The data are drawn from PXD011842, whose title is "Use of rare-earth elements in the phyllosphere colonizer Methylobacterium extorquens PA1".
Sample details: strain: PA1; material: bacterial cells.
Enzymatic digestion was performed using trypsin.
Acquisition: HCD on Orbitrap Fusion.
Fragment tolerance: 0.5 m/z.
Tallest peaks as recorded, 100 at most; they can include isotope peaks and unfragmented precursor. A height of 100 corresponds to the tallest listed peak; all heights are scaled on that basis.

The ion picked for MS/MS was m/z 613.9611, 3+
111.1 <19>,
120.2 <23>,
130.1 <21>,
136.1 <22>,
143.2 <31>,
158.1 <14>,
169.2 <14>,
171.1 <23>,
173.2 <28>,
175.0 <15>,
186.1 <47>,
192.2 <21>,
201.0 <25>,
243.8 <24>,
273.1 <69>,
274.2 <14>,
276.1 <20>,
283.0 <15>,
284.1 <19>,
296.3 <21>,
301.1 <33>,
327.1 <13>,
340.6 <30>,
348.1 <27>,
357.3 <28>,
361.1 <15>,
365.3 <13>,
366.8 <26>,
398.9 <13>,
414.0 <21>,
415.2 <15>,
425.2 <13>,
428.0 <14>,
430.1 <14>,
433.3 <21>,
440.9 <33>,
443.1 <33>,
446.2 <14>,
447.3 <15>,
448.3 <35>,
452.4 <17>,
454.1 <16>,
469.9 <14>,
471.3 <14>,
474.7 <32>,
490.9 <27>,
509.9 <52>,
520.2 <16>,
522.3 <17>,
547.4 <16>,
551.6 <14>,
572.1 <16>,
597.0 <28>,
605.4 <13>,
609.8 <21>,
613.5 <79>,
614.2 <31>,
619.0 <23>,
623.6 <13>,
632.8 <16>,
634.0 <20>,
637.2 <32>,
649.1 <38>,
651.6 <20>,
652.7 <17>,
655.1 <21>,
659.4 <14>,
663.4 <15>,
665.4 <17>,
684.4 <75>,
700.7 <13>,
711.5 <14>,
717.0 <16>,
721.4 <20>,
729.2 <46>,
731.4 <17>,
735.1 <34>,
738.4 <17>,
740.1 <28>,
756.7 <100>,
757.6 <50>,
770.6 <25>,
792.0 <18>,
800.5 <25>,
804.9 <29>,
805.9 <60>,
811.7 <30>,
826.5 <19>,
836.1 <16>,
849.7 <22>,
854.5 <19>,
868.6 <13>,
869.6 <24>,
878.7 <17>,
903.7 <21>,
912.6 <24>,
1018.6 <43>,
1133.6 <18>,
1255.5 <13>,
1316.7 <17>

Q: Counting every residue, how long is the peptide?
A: Number of residues: 16.

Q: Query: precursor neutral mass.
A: That works out to 1838.861 Da: (m/z − 1.00728) × 3.

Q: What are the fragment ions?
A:
y1 +R	175.0
y3 +EG	361.1
y6 +AVK	659.4
y7 +P	756.7
y8 +F	903.7
y8++	452.4
y9 +D	1018.6
y9++	509.9
y10 +D	1133.6
y11++ +Y	649.1
y12++ +A	684.4
y13++ +T	735.1
y14++ +A	770.6
b2 +NW	301.1
b14++	804.9
a2	273.1
immonium F	120.2
immonium Y	136.1
y7 isotope	757.6

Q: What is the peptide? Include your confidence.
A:
* NWATAYDDFPAVKEGR [confident]

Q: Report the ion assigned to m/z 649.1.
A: Ion y11++ is the peak at m/z 649.1: the last 11 residues (YDDFPAVKEGR), charge 2+.

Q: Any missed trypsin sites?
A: It contains 1, located after K13.

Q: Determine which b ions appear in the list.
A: b2 and b14.

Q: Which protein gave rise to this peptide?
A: ABC transporter substrate-binding protein (KEC54_01460, A0AAX3WHR3), residues 312 to 327; it is shared, with other genes numbering 2.